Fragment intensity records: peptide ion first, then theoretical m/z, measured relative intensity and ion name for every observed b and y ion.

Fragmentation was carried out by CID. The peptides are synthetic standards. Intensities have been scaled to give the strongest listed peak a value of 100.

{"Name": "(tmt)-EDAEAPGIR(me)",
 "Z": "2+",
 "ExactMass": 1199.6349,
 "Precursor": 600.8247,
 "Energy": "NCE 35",
 "peak_list": {"189.1346": [12, "y1"], "302.2187": [1, "y2"], "359.2128": [14, "b1"], "456.2929": [22, "y4"], "474.2397": [95, "b2"], "527.3300": [76, "y5"], "545.2769": [16, "b3"], "656.3726": [9, "y6"], "674.3195": [74, "b4"], "727.4097": [100, "y7"], "745.3566": [70, "b5"], "842.4093": [28, "b6"], "899.4308": [37, "b7"], "1012.5148": [37, "b8"]}}

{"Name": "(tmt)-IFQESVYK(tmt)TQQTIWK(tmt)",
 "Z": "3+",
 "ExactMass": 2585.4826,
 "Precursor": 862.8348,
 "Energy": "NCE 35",
 "peak_list": {"343.2543": [19, "b1"], "376.2757": [24, "y1"], "490.3227": [13, "b2"], "562.3550": [57, "y2"], "618.3813": [12, "b3"], "675.4391": [21, "y3"], "727.4264": [30, "b8++"], "745.9584": [23, "y8++"], "747.4238": [25, "b4"], "776.4868": [31, "y4"], "777.9503": [28, "b9++"], "827.4901": [39, "y9++"], "834.4559": [32, "b5"], "841.9796": [26, "b10++"], "877.0243": [5, "y10++"], "904.5453": [18, "y5"], "906.0088": [43, "b11++"], "920.5403": [48, "y11++"], "933.5243": [16, "b6"], "956.5327": [52, "b12++"], "985.0616": [24, "y12++"], "1013.0747": [43, "b13++"], "1032.6040": [14, "y6"], "1049.0908": [22, "y13++"], "1096.5876": [11, "b7"], "1106.1144": [18, "b14++"], "1122.6251": [100, "y14++"], "1133.6516": [25, "y7"], "1453.8456": [2, "b8"], "1490.9095": [2, "y8"], "1554.8932": [1, "b9"], "1653.9729": [3, "y9"], "1682.9518": [4, "b10"]}}

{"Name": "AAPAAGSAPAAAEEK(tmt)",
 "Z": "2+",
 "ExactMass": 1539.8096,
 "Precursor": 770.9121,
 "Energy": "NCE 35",
 "peak_list": {"240.1343": [1, "b3"], "311.1714": [1, "b4"], "376.2757": [3, "y1"], "382.2085": [4, "b5"], "439.2299": [3, "b6"], "472.7661": [1, "y7++"], "505.3183": [3, "y2"], "508.2847": [4, "y8++"], "526.2620": [7, "b7"], "551.8007": [1, "y9++"], "580.3115": [11, "y10++"], "597.2991": [32, "b8"], "615.8300": [6, "y11++"], "634.3609": [5, "y3"], "694.3519": [3, "b9"], "699.8749": [100, "y13++"], "705.3980": [9, "y4"], "735.3935": [4, "y14++"], "776.4351": [1, "y5"], "836.4261": [4, "b11"], "847.4723": [2, "y6"], "907.4632": [3, "b12"], "944.5250": [85, "y7"], "1015.5621": [11, "y8"], "1036.5059": [2, "b13"], "1102.5941": [6, "y9"], "1159.6156": [13, "y10"], "1165.5483": [2, "b14"], "1230.6527": [2, "y11"]}}